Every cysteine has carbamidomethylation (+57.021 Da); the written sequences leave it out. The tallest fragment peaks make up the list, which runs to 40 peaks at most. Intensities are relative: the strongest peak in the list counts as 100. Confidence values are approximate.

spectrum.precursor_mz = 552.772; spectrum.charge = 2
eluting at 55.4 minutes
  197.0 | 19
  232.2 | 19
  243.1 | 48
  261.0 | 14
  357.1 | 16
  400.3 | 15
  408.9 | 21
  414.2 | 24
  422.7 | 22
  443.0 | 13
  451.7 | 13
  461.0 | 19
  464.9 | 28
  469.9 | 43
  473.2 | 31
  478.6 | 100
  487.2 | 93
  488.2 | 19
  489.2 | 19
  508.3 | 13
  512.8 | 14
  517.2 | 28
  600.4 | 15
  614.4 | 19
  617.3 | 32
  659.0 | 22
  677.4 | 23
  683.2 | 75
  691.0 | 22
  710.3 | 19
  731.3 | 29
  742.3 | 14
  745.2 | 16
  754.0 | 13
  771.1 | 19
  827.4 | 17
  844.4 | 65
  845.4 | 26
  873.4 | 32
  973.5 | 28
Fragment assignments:
mz,ion
261.0,y2 +EI
873.4,y7
517.2,y8++ +C
232.2,b2 +AC
489.2,b4 +KE
617.3,b5 +Q
731.3,b6 +N
844.4,b7 +L
422.7,b7++
973.5,b8 +E
487.2,b8++
243.1,y2-H2O
827.4,b7-NH3
845.4,b7 isotope
Match: ACKEQNLEI - almost certain, 99%
Organism: Schizosaccharomyces pombe | Measured neutral mass: 1103.529 Da

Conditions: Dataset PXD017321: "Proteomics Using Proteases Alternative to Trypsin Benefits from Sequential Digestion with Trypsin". The specimen is from Schizosaccharomyces pombe OY26. Experimental condition: strain: oy26; material: whole cell lysate; extract: in-gel digest with GluC. Protease: Glu-C. Mass spectrometer: LTQ Orbitrap Elite. Fragmentation method: CID. Low-resolution MS/MS; allow 0.5 m/z on fragment masses.